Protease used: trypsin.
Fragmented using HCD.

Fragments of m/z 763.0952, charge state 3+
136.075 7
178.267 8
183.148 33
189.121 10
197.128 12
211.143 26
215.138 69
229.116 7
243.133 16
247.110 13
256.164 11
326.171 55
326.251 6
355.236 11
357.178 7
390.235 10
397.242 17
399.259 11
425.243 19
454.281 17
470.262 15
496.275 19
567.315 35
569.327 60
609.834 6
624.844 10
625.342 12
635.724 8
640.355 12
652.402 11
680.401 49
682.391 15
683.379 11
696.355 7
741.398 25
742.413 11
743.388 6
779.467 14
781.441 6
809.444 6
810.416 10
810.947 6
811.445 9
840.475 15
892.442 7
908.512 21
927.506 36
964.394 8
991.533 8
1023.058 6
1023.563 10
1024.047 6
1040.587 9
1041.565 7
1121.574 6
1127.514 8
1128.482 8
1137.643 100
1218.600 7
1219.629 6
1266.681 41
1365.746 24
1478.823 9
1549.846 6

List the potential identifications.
{"EIPLDVAALVEPLSVTWHAVK": "99%"}

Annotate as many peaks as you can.
183.148 [int. IP-CO], 211.143 [int. IP], 215.138 [a2], 229.116 [int. LD], 243.133 [b2], 256.164 [int. AAL], 326.171 [int. PLD], 357.178 [int. DVAA], 397.242 [int. PLSV], 454.281 [y4], 496.275 [int. PLDVA], 567.315 [int. PLDVAA], 569.327 [y10++], 624.844 [y11-H2O++], 625.342 [y11-NH3++], 640.355 [y5], 683.379 [y12++], 741.398 [y6], 781.441 [a8], 809.444 [b8], 810.947 [y15++], 811.445 [y15++ 13C], 840.475 [y7], 927.506 [y8], 1023.058 [y19++], 1023.563 [y9-NH3], 1040.587 [y9], 1137.643 [y10], 1266.681 [y11], 1365.746 [y12], 1478.823 [y13], 1549.846 [y14]

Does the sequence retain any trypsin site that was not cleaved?
No, none.

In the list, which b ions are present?
b2 and b8.

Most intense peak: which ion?
The ion y10 gives the peak at m/z 1137.643; it corresponds to the last 10 residues (PLSVTWHAVK), charge 1+.

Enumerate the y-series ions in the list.
y4, y5, y6, y7, y8, y9, y10, y11, y12, y13, y14, y15 and y19.